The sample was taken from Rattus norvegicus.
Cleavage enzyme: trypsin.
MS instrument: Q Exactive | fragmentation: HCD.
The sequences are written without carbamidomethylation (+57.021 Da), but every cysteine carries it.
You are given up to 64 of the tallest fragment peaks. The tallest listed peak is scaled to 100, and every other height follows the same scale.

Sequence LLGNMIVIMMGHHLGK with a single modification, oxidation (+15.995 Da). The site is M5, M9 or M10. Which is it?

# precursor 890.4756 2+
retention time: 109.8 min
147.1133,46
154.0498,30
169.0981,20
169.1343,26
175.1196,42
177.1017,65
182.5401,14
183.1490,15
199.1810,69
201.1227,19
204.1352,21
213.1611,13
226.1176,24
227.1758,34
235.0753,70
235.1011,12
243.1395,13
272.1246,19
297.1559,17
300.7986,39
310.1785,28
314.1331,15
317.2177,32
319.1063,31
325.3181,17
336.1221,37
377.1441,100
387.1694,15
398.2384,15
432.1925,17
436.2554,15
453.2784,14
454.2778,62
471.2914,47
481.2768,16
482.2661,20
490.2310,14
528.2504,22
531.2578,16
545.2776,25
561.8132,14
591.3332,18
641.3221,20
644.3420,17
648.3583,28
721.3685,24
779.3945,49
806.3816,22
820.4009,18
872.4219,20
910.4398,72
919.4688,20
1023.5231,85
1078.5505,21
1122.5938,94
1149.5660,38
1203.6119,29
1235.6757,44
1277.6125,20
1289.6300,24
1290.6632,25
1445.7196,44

The site turns out to be M5: LLGNM(ox)IVIMMGHHLGK. Modification at M5 explains y8 at 910.4398, y9 at 1023.5231 and y10 at 1122.5938; modification at M9 does not. y8 at 910.4398, y9 at 1023.5231 and y10 at 1122.5938 can be matched with the modification on M5, but not with it on M10.

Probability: 99%
Interpreted peaks:
mz,ion
147.11,y1
204.14,y2
317.22,y3
454.28,y4
591.33,y5
648.36,y6
779.39,y7
910.44,y8
1023.52,y9
1122.59,y10
1235.68,y11
227.18,b2
398.24,b4
545.28,b5
481.28,b5-CH4SO
528.25,b5-NH3
1445.72,b13-H2O
199.18,a2
213.16,internal-IV
319.11,internal-GNM(ox)
432.19,internal-LGNM(ox)